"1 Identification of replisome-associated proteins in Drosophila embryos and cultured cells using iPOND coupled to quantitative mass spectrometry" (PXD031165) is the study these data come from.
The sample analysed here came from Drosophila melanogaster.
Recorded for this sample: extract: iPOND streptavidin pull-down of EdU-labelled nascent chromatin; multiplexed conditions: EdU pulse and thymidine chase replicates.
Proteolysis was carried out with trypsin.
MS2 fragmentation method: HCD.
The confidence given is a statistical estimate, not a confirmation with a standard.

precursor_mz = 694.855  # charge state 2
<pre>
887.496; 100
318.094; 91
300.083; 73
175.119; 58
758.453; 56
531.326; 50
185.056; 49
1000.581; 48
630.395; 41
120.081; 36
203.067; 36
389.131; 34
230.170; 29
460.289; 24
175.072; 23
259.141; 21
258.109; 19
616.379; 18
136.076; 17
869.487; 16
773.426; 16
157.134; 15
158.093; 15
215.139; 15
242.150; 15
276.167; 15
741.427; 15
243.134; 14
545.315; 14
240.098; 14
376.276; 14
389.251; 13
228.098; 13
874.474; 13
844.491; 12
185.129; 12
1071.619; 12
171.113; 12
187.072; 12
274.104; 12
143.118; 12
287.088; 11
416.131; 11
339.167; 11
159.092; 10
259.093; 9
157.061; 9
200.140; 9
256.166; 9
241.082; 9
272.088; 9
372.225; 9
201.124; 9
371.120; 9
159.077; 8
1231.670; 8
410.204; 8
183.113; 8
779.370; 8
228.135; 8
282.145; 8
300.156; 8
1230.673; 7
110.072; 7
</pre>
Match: DSDALEQVAALTR
Estimated confidence: very strong, 99%
Chemical formula: C57H97N17O23 | Monoisotopic mass: 1387.6943 Da | Backbone bonds with an ion: 11 of 12 | Measured neutral mass: 1387.695 Da | Order not fixed by the main ion series: D1-S2
Peak identities: 175.119 [y1], 276.167 [y2], 389.251 [y3], 460.289 [y4], 531.326 [y5], 630.395 [y6], 758.453 [y7], 887.496 [y8], 1000.581 [y9], 1071.619 [y10], 203.067 [b2], 318.094 [b3], 389.131 [b4], 158.093 [y1-NH3], 259.141 [y2-NH3], 372.225 [y3-NH3], 741.427 [y7-NH3], 869.487 [y8-H2O], 185.056 [b2-H2O], 300.083 [b3-H2O], 371.120 [b4-H2O], 175.072 [a2], 143.118 [int(VA-CO)], 157.134 [int(AL-CO)], 159.077 [int(DA-CO)], 171.113 [int(VA)], 185.129 [int(AL)], 187.072 [int(DA)], 200.140 [int(QV-CO)], 215.139 [int(LT)], 228.135 [int(QV)], 240.098 [int(EQ-H2O)], 242.150 [int(VAA)], 243.134 [int(LE)], 256.166 [int(AAL)], 258.109 [int(EQ)], 274.104 [int(SDA)], 300.156 [int(DAL)]